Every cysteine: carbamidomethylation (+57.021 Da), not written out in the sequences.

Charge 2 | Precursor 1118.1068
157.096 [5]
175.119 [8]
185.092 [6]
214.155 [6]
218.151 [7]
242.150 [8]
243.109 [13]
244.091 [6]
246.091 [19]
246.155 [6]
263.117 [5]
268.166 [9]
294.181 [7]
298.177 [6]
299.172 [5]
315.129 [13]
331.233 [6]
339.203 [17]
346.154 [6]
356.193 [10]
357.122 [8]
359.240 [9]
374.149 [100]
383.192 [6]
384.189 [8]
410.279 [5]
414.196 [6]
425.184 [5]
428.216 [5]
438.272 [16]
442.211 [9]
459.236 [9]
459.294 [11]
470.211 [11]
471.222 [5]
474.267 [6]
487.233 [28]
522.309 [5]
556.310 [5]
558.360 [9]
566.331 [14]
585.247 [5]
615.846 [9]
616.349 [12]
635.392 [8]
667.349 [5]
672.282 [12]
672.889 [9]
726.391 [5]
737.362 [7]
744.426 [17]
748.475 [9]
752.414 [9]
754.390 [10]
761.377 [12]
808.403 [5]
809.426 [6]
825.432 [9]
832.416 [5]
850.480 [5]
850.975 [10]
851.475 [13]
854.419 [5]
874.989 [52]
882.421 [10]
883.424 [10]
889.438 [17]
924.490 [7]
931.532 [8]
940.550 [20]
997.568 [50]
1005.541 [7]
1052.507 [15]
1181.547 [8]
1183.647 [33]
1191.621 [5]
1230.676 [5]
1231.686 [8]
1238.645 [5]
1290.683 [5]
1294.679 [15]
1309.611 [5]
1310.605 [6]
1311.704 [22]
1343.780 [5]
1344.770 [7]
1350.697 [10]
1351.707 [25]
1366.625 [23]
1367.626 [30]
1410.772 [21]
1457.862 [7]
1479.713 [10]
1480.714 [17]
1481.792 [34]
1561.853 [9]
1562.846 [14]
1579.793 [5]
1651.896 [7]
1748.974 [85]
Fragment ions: 218.15 y2 +AK, 331.23 y3 +L, 459.29 y5 +GA, 558.36 y6 +V, 744.43 y8 +GE, 940.55 y10 +PV, 997.57 y11 +G, 1183.65 y12 +W, 1311.70 y13 +Q, 1410.77 y14 +V, 1481.79 y15 +A, 1651.90 y17 +GL, 1748.97 y18 +P, 874.99 y18^2+, 931.53 y19^2+ +L, 246.09 b2 +MN, 374.15 b3 +Q, 487.23 b4 +L, 754.39 b7 +PGL, 825.43 b8 +A, 924.49 b9 +V, 1238.65 b11 +QW, 1294.68 y13-17, 357.12 b3-17, 470.21 b4-17, 737.36 b7-17, 808.40 b8-17, 346.15 a3, 459.24 a4, 157.10 internal VG, 214.16 internal QL-28, 242.15 internal QL, 243.11 internal NQ, 268.17 internal LPG, 299.17 internal AVQ, 339.20 internal QLP, 356.19 internal NQL, 383.19 internal PVGE, 438.27 internal PGLAV, 566.33 internal PGLAVQ
Possible sequences:
* MNQLPGLAVQWGPVGEVGALAK	0.99
Calculated mass: 2234.1882 Da; Precursor mass error: +4.9 ppm; Matched intensity: 58%; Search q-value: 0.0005; Observed mass: 2234.199 Da; Stretches of unproven order: M1-N2, G6-L7, P13-V14, G15-E16, G18-A19, A21-K22

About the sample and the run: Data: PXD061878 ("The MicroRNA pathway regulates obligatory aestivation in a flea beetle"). Sampled organism(s): Psylliodes chrysocephalus. Conditions of this sample: material: whole body, adult females (pool of 4). For digestion, trypsin was used. MS instrument: Q Exactive | fragmentation: HCD.